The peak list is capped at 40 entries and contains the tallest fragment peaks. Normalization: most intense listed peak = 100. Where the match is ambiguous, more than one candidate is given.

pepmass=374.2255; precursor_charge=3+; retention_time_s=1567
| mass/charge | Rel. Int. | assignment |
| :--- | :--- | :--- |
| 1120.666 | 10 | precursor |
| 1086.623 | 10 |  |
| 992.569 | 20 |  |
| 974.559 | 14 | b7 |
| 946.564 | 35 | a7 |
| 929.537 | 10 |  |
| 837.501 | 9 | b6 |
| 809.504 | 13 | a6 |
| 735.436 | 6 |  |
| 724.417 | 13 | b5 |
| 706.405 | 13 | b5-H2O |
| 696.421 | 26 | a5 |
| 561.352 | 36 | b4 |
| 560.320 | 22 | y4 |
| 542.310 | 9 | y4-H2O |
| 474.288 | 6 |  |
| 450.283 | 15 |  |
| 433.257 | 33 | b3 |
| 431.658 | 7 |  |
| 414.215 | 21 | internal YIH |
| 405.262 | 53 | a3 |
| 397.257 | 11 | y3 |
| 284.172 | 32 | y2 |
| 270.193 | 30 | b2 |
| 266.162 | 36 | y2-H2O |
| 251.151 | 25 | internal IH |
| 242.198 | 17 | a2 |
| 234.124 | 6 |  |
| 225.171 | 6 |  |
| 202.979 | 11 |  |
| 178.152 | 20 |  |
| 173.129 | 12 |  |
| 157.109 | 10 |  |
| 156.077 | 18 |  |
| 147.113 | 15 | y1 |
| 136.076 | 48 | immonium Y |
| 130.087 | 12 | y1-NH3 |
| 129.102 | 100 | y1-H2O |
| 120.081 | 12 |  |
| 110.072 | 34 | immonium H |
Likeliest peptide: RIYKYIHK
Conf.: almost certain
Mods: none
Calculated mass: 1119.6553 Da
Error: -0.6 ppm
Intensity explained: 80%
Cleavages seen: 6 of 7
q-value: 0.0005
From protein: Methylsterol monooxygenase 1 (MSMO1, Q15800)
Protein positions: 164-171
Taxon: Homo sapiens
Measured neutral mass: 1119.655 Da
Residues the ladder does not order: R1-I2

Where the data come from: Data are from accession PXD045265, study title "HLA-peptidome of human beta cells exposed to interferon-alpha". organism=Homo sapiens. Sample details: strain: ECN90 beta-cell line; material: pancreatic beta cells; treatment: interferon-alpha; fraction: even HPLC fractions pool. The spectra come from peptides that were not subjected to protease digestion. MS/MS acquired on Q Exactive HF.